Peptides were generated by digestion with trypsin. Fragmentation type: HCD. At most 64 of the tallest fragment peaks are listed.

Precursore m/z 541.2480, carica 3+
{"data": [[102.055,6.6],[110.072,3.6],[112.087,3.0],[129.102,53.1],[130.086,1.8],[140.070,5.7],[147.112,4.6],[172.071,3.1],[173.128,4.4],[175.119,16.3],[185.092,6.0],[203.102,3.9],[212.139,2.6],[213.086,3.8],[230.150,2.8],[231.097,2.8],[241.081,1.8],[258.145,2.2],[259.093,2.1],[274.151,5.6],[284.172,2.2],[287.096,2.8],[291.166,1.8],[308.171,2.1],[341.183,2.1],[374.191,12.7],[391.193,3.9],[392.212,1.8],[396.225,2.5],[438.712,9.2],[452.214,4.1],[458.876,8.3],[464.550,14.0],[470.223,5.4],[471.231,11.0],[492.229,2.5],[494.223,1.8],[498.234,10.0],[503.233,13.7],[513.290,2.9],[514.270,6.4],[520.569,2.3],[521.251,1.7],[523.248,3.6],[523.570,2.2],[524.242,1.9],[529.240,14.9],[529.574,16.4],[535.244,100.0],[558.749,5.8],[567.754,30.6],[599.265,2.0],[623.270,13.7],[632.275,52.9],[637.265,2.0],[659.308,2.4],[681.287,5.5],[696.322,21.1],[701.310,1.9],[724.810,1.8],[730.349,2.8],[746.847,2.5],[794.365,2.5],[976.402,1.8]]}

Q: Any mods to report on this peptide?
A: Negative.

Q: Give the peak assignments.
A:
m/z 175.119: y1
m/z 391.193: y3
m/z 274.151: y4^2+
m/z 374.191: y6^2+
m/z 438.712: y7^2+
m/z 503.233: y8^2+
m/z 567.754: y9^2+
m/z 632.275: y10^2+
m/z 696.322: y11^2+
m/z 464.550: y11^3+
m/z 746.847: y12^2+
m/z 498.234: y12^3+
m/z 231.097: b2
m/z 659.308: y5-NH3
m/z 730.349: y6-NH3
m/z 494.223: y8-H2O^2+
m/z 558.749: y9-H2O^2+
m/z 623.270: y10-H2O^2+
m/z 213.086: b2-H2O
m/z 341.183: b3-H2O
m/z 470.223: b4-H2O
m/z 599.265: b5-H2O
m/z 102.055: a1
m/z 203.102: a2
m/z 535.244: prec-H2O^3+
m/z 212.139: internal TK-H2O
m/z 230.150: internal TK
m/z 241.081: internal EE-H2O
m/z 258.145: internal KE
m/z 259.093: internal EE
m/z 112.087: imm(R-NH3)

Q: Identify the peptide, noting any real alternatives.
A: ETKEEEEAERSER
Assignment confidence: very high, 99%